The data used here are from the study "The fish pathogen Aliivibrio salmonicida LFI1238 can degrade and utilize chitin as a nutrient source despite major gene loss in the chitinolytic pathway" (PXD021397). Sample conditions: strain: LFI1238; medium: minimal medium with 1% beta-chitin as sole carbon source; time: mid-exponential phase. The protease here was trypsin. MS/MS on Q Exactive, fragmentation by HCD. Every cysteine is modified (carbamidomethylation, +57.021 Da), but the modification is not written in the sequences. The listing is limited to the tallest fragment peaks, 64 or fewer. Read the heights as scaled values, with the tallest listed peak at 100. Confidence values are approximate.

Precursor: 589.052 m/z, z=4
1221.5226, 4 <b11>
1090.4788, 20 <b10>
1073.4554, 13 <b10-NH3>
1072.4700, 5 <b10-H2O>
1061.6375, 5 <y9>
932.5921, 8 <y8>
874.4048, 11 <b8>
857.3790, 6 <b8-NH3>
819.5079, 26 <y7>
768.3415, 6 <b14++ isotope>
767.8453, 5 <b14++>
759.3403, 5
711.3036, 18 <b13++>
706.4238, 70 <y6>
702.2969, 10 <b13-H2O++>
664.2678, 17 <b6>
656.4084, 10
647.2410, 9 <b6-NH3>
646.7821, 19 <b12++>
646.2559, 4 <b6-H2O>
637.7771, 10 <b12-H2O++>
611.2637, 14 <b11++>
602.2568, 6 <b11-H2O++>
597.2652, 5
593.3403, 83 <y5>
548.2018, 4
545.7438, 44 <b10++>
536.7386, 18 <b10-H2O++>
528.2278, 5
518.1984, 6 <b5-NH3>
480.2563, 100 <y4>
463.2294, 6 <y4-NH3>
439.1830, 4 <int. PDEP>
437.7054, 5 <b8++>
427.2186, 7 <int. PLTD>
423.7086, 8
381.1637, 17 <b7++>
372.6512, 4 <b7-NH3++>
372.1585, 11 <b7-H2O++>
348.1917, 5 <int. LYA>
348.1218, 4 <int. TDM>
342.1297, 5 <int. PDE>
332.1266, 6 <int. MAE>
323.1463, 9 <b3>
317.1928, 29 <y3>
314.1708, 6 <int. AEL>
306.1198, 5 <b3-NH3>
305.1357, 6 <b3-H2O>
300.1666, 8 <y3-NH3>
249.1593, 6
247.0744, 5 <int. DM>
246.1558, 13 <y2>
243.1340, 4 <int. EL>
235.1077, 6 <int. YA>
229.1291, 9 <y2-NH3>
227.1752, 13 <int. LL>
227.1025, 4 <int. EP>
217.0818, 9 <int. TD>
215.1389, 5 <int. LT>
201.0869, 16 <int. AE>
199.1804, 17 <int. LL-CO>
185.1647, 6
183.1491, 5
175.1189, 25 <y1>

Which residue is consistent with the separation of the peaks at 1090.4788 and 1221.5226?
Delta = 131.0438; match: methionine (M) (residue mass 131.0405).

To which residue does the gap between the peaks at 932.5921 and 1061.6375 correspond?
The step is 129.0454; glutamate (E) has residue mass 129.0426 and matches it.

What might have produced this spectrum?
- QGHPDEPLTDMAELLLLYAAR 0.99

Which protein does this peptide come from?
Thymidylate kinase (tmk, B6EJ04), residues 55 to 75.

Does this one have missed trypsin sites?
It has none.

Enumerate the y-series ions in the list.
y1, y2, y3, y4, y5, y6, y7, y8 and y9.